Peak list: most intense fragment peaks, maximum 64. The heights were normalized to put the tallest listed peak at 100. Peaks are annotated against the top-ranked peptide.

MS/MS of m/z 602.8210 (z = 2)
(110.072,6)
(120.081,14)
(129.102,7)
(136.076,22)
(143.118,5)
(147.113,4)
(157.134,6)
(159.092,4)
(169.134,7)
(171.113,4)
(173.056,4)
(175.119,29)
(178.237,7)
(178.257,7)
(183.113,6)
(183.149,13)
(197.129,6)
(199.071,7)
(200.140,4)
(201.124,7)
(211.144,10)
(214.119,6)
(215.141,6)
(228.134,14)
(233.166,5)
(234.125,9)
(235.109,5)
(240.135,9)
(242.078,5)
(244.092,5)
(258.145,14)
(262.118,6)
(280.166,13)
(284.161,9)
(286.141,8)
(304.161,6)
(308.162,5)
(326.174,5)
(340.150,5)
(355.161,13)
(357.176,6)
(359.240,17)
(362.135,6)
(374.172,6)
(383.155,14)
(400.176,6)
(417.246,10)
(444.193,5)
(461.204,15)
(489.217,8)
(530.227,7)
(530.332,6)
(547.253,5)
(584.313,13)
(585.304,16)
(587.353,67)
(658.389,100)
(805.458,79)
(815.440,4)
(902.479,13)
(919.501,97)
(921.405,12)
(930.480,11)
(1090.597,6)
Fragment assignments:
175.119 y1+ +R
304.161 y2+ +E
417.246 y3+ +L
530.332 y4+ +L
587.353 y5+ +G
658.389 y6+ +A
805.458 y7+ +F
919.501 y8+ +N
173.056 b2+ +DG
286.141 b3+ +I
547.253 b5+ +NF
902.479 y8-NH3+
383.155 b4-NH3+
530.227 b5-NH3+
258.145 a3+
143.118 int(GI-CO)
171.113 int(GI)
200.140 int(IN-CO)
228.134 int(IN)
234.125 int(NF-CO)
262.118 int(NF)
120.081 imm(F)
Hits:
1) DGINFAGLLER (confidence 0.99)
PTMs: none; Matched intensity: 60%; Cleavages seen: 9 of 10; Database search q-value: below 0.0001; Measured neutral mass: 1203.627 Da; Stretches of unproven order: D1-G2

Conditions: Sample: Moorella thermoacetica ATCC 39073. Sample conditions: strain: ATCC 39073. Digestion protease: trypsin. Recorded with HCD fragmentation (instrument: Orbitrap Fusion Lumos).